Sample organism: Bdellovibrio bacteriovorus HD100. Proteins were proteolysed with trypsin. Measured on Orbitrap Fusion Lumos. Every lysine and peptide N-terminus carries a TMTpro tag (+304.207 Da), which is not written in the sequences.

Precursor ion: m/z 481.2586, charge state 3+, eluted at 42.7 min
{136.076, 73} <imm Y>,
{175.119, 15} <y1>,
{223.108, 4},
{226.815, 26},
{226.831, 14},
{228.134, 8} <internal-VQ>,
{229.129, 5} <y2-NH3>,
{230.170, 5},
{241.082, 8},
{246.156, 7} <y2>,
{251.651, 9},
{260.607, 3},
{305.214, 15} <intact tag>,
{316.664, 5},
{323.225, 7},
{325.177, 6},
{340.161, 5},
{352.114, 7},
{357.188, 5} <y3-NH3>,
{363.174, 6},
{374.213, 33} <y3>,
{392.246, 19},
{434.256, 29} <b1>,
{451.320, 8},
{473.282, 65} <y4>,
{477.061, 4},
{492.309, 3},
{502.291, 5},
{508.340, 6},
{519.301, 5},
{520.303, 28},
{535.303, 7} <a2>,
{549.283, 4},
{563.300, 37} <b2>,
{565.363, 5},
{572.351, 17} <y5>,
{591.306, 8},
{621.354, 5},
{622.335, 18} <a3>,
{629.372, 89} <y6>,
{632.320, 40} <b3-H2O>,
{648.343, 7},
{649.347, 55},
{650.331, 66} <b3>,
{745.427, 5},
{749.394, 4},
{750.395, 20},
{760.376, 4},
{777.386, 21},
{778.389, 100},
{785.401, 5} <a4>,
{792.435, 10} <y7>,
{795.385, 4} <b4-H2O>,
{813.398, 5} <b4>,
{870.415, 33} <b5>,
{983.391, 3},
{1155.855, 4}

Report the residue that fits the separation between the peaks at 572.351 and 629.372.
The gap amounts to 57.021; the matching residue is glycine (G) at residue mass 57.021.

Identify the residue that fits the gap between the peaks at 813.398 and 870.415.
Spacing 57.017 -> glycine (G), residue mass 57.021.

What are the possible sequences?
* EESYGVVQAR (confidence 99%)